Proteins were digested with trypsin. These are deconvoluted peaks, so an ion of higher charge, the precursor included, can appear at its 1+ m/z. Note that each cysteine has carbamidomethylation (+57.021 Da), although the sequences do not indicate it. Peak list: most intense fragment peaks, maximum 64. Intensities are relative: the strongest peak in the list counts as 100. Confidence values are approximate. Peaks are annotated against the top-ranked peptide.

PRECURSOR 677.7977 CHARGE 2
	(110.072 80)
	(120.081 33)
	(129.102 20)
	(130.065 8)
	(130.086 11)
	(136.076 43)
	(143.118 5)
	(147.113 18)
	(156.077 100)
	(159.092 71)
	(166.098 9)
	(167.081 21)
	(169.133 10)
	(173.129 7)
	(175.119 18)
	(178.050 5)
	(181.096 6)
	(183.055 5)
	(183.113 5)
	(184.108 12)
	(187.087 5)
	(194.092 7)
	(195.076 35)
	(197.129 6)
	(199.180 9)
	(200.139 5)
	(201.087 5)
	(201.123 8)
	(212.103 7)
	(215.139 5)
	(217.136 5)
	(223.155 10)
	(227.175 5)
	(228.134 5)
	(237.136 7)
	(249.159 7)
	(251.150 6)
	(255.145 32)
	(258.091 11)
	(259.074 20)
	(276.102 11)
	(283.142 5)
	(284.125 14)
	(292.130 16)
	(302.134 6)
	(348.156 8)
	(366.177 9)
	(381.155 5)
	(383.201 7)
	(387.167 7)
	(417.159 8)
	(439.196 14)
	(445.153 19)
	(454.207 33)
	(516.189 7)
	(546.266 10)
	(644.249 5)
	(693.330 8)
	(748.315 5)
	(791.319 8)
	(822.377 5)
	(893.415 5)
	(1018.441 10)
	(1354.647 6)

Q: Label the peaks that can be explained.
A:
- y1, 156.077
- y2, 255.145
- y3, 383.201
- y4, 546.266
- y5, 693.330
- y6, 822.377
- y7, 893.415
- b2, 276.102
- y2-H2O, 237.136
- y3-NH3, 366.177
- b2-CH4SO, 212.103
- b2-H2O, 258.091
- b2-NH3, 259.074
- b3-NH3, 445.153
- b4-NH3, 516.189
- b5-H2O, 644.249
- b6-H2O, 791.319
- int QV-CO, 200.139
- int AE, 201.087
- int QV, 228.134
- int YQ, 292.130
- int AEF, 348.156
- int WAE, 387.167
- int FYQ, 439.196
- Imm-H, 110.072
- Imm-F, 120.081
- Imm-Y, 136.076
- Imm-W, 159.092

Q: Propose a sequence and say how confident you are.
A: QM(ox)WAEFYQVH
Est. probability: 99%

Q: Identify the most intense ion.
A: m/z 156.077 is due to y1, that is, the last residue (H), charge 1+.